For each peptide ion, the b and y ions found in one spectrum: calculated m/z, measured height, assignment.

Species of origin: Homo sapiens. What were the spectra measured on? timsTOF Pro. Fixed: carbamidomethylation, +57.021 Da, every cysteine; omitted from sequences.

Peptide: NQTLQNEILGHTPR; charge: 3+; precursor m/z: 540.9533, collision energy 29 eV
<peaks>
272.172 / 27.0 [y2+]
397.238 / 38.4 [y7++]
457.241 / 35.9 [b4+]
518.780 / 25.7 [y9++]
567.300 / 100.0 [y5+]
582.810 / 56.5 [y10++]
680.384 / 41.4 [y6+]
689.875 / 41.4 [y12++]
793.468 / 16.0 [y7+]
922.510 / 11.8 [y8+]
1036.553 / 48.5 [y9+]
1164.612 / 4.2 [y10+]
</peaks>

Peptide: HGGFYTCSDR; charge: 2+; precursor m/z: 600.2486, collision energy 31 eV
<peaks>
290.146 / 100.0 [y2+]
562.241 / 30.2 [b5+]
638.256 / 61.9 [y5+]
801.320 / 64.0 [y6+]
948.388 / 53.2 [y7+]
1005.409 / 37.4 [y8+]
1062.431 / 64.0 [y9+]
</peaks>

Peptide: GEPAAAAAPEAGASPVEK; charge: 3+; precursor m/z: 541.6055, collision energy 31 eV
<peaks>
426.198 / 58.7 [b5+]
472.277 / 38.1 [y4+]
559.309 / 40.8 [y5+]
687.367 / 68.4 [y7+]
758.404 / 100.0 [y8+]
984.500 / 45.4 [y10+]
</peaks>

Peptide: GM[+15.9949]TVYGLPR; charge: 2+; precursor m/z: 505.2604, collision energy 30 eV
<peaks>
272.172 / 38.2 [y2+]
306.112 / 43.5 [b3+]
405.180 / 34.4 [b4+]
442.277 / 51.7 [y4+]
605.341 / 100.0 [y5+]
704.409 / 19.1 [y6+]
738.349 / 20.6 [b7+]
805.457 / 17.2 [y7+]
</peaks>

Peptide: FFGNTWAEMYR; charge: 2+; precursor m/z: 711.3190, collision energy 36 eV
<peaks>
295.144 / 26.1 [b2+]
338.182 / 57.1 [y2+]
352.166 / 31.4 [b3+]
466.208 / 33.5 [b4+]
469.223 / 21.6 [y3+]
567.256 / 29.8 [b5+]
598.265 / 34.3 [y4+]
669.302 / 100.0 [y5+]
753.336 / 46.9 [b6+]
855.382 / 87.4 [y6+]
956.429 / 59.2 [y7+]
1070.472 / 20.4 [y8+]
1084.456 / 15.1 [b9+]
1127.494 / 86.1 [y9+]
1274.562 / 31.8 [y10+]
</peaks>

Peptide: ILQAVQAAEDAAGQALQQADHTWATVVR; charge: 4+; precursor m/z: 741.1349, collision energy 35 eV
<peaks>
227.175 / 45.3 [b2+]
355.234 / 38.9 [b3+]
426.271 / 33.0 [b4+]
525.340 / 56.6 [b5+]
545.341 / 20.7 [y5+]
578.299 / 78.8 [y10++]
653.398 / 40.9 [b6+]
706.357 / 70.0 [y12++]
724.435 / 35.5 [b7+]
731.420 / 15.8 [y6+]
762.900 / 39.9 [y13++]
795.472 / 30.1 [b8+]
798.418 / 31.5 [y14++]
832.468 / 34.5 [y7+]
862.447 / 43.4 [y15++]
890.958 / 100.0 [y16++]
926.477 / 44.3 [y17++]
961.995 / 55.7 [y18++]
969.526 / 20.2 [y8+]
1019.509 / 4.4 [y19++]
1039.542 / 10.8 [b10+]
1084.030 / 60.6 [y20++]
1084.553 / 27.6 [y9+]
1110.579 / 4.4 [b11+]
1155.067 / 44.8 [y22++]
1155.591 / 40.4 [y10+]
1283.649 / 9.9 [y11+]
1411.708 / 32.0 [y12+]
1595.829 / 25.1 [y14+]
</peaks>

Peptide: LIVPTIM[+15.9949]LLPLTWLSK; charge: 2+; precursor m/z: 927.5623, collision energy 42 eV
<peaks>
227.175 / 100.0 [b2+]
326.244 / 81.2 [b3+]
533.308 / 67.7 [y4+]
637.428 / 30.1 [b6+]
747.440 / 88.0 [y6+]
784.464 / 45.1 [b7+]
844.493 / 32.3 [y7+]
897.548 / 52.6 [b8+]
957.577 / 39.8 [y8+]
1010.632 / 25.6 [b9+]
1070.661 / 24.1 [y9+]
1217.696 / 52.6 [y10+]
1431.828 / 27.8 [y12+]
1507.896 / 41.4 [b13+]
1528.881 / 36.1 [y13+]
</peaks>

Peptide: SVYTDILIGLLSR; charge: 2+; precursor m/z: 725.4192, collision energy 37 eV
<peaks>
350.171 / 73.4 [b3+]
375.235 / 12.3 [y3+]
451.219 / 58.6 [b4+]
488.319 / 34.5 [y4+]
545.341 / 74.4 [y5+]
566.246 / 13.8 [b5+]
658.425 / 86.2 [y6+]
679.330 / 37.9 [b6+]
771.509 / 100.0 [y7+]
792.414 / 4.4 [b7+]
884.593 / 46.8 [y8+]
999.620 / 35.5 [y9+]
1100.667 / 33.0 [y10+]
1263.731 / 32.5 [y11+]
</peaks>

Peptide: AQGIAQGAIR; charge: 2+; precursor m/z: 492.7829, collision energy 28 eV
<peaks>
257.124 / 28.3 [b3+]
288.203 / 16.5 [y2+]
359.240 / 8.0 [y3+]
370.208 / 13.2 [b4+]
416.262 / 25.7 [y4+]
441.246 / 7.7 [b5+]
544.320 / 32.8 [y5+]
615.357 / 100.0 [y6+]
728.441 / 18.2 [y7+]
785.463 / 48.8 [y8+]
</peaks>

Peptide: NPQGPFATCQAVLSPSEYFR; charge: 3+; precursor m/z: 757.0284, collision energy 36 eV
<peaks>
397.183 / 35.4 [b4+]
399.693 / 79.5 [y6++]
443.209 / 95.0 [y7++]
614.293 / 69.6 [y4+]
641.304 / 46.0 [b6+]
701.325 / 37.9 [y5+]
712.341 / 66.5 [b7+]
728.848 / 43.5 [y12++]
798.378 / 100.0 [y6+]
813.389 / 59.6 [b8+]
885.410 / 53.4 [y7+]
888.425 / 34.8 [y15++]
973.420 / 6.8 [b9+]
998.494 / 93.8 [y8+]
1097.563 / 29.2 [y9+]
1168.600 / 23.6 [y10+]
1172.515 / 21.1 [b11+]
1271.584 / 39.1 [b12+]
1456.689 / 35.4 [y12+]
</peaks>

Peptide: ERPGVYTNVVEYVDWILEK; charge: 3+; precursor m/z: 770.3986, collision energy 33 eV
<peaks>
286.151 / 41.8 [b2+]
389.239 / 43.9 [y3+]
402.206 / 53.1 [b7++]
459.227 / 67.3 [b8++]
502.324 / 30.6 [y4+]
508.762 / 66.8 [b9++]
539.294 / 24.5 [b5+]
558.296 / 42.4 [b10++]
622.817 / 25.5 [b11++]
688.403 / 33.7 [y5+]
702.357 / 39.3 [b6+]
704.349 / 41.8 [b12++]
803.405 / 24.0 [b7+]
803.430 / 62.7 [y6+]
804.419 / 45.4 [y13++]
902.498 / 100.0 [y7+]
917.448 / 52.1 [b8+]
935.485 / 32.2 [y15++]
1016.516 / 47.9 [b9+]
1017.520 / 5.1 [b17++]
1065.562 / 50.0 [y8+]
1115.584 / 30.1 [b10+]
1194.604 / 18.9 [y9+]
1293.672 / 15.8 [y10+]
</peaks>